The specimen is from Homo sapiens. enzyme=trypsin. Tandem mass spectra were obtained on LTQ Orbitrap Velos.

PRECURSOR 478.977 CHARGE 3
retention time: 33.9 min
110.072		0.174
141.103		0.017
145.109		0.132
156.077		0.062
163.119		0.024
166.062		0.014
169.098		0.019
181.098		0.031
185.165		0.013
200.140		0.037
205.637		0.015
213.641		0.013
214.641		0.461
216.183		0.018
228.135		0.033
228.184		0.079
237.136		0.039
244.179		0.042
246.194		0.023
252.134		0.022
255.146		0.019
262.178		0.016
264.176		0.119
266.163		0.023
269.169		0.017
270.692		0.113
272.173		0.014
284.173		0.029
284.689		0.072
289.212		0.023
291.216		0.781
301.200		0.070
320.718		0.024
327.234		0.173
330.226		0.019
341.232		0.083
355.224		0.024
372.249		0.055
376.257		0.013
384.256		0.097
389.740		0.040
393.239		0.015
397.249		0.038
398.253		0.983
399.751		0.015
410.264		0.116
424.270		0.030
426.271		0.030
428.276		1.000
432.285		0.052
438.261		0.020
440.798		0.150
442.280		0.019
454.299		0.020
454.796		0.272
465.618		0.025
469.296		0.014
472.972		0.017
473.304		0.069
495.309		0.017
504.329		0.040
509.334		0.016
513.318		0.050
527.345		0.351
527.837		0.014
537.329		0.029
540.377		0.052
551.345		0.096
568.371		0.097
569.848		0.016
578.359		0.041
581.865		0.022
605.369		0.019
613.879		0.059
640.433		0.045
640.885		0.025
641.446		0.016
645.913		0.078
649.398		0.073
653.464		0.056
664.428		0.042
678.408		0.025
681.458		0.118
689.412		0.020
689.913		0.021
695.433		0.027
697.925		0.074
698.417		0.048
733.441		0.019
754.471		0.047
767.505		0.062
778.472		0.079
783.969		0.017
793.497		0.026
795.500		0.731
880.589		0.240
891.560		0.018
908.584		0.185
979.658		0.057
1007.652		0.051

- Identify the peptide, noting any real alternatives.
    [iTRAQ4plex]-ARPVINIVHK[iTRAQ4plex] (confidence 99%)

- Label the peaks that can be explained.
  m/z 110.072: imm H
m/z 145.109: cleaved tag
m/z 200.140: IN-28 internal
m/z 214.641: y2^2
m/z 228.135: IN internal
m/z 237.136: VH internal
m/z 264.176: y3^2
m/z 284.689: b4^2
m/z 291.216: y1
m/z 320.718: y4^2
m/z 341.232: b5^2
m/z 355.224: b2-17
m/z 372.249: b2
m/z 389.740: b6-17^2
m/z 398.253: b6^2
m/z 410.264: y2-18
m/z 428.276: y2
m/z 454.796: b7^2
m/z 472.972: prec-18^3
m/z 473.304: prec-17^3
m/z 504.329: b8^2
m/z 509.334: y3-18
m/z 527.345: y3
m/z 540.377: a4
m/z 551.345: b4-17
m/z 568.371: b4
m/z 640.433: y4
m/z 641.446: y4 iso1
m/z 653.464: a5
m/z 664.428: b5-17
m/z 681.458: b5
m/z 754.471: y5
m/z 767.505: a6
m/z 778.472: b6-17
m/z 795.500: b6
m/z 880.589: a7
m/z 891.560: b7-17
m/z 908.584: b7
m/z 979.658: a8
m/z 1007.652: b8